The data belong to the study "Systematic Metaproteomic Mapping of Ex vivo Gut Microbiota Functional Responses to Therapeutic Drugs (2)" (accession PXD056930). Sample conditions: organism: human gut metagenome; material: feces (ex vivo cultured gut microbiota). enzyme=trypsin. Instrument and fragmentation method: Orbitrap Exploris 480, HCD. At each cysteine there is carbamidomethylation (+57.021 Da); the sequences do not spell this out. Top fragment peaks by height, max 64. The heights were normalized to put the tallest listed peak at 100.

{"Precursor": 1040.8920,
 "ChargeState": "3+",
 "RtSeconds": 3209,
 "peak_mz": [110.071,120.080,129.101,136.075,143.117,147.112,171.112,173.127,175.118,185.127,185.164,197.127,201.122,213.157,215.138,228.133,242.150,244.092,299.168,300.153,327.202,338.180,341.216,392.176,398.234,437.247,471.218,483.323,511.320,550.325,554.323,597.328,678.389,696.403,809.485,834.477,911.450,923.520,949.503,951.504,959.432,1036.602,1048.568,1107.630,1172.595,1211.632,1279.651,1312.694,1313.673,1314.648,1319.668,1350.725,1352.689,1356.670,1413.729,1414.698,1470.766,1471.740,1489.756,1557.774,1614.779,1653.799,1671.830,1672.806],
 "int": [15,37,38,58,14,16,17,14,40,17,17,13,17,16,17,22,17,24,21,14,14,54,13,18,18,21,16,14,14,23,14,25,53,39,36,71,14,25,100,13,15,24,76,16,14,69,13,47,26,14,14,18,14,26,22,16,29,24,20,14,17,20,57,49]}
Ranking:
- VLGGLAGGAIGGLAGDAVGGSGTTYVDGVQLVYR | strong
Chemical formula: C137H222N38O45; Calculated monoisotopic mass: 3119.6251 Da; Intensity explained: 70%
Ion assignments: 175.118 is y1+; 338.180 is y2+; 437.247 is y3+; 550.325 is y4+; 678.389 is y5+; 834.477 is y7+; 949.503 is y8+; 1048.568 is y9+; 1211.632 is y10+; 1312.694 is y11+; 1413.729 is y12+; 1470.766 is y13+; 1557.774 is y14+; 1614.779 is y15+; 1671.830 is y16+; 213.157 is b2+; 327.202 is b4+; 511.320 is b6+; 696.403 is b9+; 809.485 is b10+; 923.520 is b12+; 1036.602 is b13+; 1107.630 is b14+; 1350.725 is b17+; 597.328 is y10-H2O++; 1653.799 is y16-H2O+; 185.164 is a2+; 483.323 is a6+; 143.117 is int. LG-CO; 171.112 is int. LG; 185.127 is int. LA; 228.133 is int. VQ; 242.150 is int. QL; 244.092 is int. AGD; 299.168 is int. GGLA; 341.216 is int. VQL; 398.234 is int. GVQL; 136.075 is Y immonium